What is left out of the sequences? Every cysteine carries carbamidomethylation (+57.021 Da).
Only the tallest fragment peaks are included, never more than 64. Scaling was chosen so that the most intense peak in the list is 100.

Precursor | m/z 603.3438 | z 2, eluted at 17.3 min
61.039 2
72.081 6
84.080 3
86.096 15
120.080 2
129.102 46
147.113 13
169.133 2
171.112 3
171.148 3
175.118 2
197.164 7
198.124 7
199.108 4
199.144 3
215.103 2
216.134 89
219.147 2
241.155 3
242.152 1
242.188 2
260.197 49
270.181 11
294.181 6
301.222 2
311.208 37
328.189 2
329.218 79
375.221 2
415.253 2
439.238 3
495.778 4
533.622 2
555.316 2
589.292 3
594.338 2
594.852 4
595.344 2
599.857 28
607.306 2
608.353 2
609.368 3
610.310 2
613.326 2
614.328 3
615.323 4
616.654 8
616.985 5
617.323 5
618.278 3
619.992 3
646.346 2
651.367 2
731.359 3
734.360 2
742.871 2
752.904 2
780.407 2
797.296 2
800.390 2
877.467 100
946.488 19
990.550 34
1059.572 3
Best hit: SKLPEYLDIK (very high, 99%)
PTMs: none | Chemical formula: C56H92N12O17 | Monoisotopic mass: 1204.6703 Da | Matched intensity: 78% | Cleavages seen: 7 of 9 | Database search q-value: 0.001 | From protein: Sperm equatorial segment protein 1 (SPESP1, A0A9L0RL64) | Organism: Equus caballus | Precursor neutral mass: 1204.673 Da
Annotated peaks:
ion	m/z
K-17 immonium	84.08
L/I immonium	86.10
y1-18	129.10
y1	147.11
b2-18	198.12
b2-17	199.11
b2	216.13
y2-18	242.19
y2	260.20
a3	301.22
b3-18	311.21
b3	329.22
y3	375.22
y7^2	439.24
y8^2	495.78
b5	555.32
parent-18^2	594.34
int. PEYLD	618.28
y5	651.37
int. PEYLDI	731.36
y6	780.41
y7	877.47
b8	946.49
y8	990.55
b9	1059.57

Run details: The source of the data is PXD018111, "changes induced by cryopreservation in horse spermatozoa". Sample origin: Equus caballus. The protease here was trypsin. Peptide fragmentation: CID.